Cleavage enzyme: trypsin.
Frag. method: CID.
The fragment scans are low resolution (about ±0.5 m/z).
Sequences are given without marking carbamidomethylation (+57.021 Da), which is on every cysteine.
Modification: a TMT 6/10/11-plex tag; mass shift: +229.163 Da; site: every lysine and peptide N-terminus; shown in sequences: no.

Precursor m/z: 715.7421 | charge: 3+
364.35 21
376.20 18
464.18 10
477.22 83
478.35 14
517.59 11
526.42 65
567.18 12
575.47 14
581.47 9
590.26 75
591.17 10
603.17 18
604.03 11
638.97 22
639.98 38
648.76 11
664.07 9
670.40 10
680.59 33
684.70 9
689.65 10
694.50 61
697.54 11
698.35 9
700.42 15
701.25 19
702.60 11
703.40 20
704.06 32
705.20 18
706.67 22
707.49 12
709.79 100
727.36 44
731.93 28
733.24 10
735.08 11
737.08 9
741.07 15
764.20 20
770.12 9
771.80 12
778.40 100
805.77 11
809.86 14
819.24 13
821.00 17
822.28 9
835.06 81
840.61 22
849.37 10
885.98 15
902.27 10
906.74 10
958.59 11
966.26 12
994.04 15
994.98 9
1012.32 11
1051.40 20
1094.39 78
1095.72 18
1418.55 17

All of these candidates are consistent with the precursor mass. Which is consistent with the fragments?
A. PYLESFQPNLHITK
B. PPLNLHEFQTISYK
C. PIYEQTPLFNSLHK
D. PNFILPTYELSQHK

Select A (PYLESFQPNLHITK).

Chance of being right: 99%
Peak assignments: b11^2 at 778.40 | y2 at 477.22 | b12^2 at 835.06 | b7 at 1094.39 | y3 at 590.26 | y7^2 at 526.42 | y4 at 727.36 | y5 at 840.61 | y4^2 at 364.35 | y7 at 1051.40 | y1 at 376.20 | b3 at 603.17 | b10 at 1418.55 | y2 isotope at 478.35 | b5 at 819.24 | y11^2 at 771.80 | b6 at 966.26 | y3 isotope at 591.17 | y9^2 at 664.07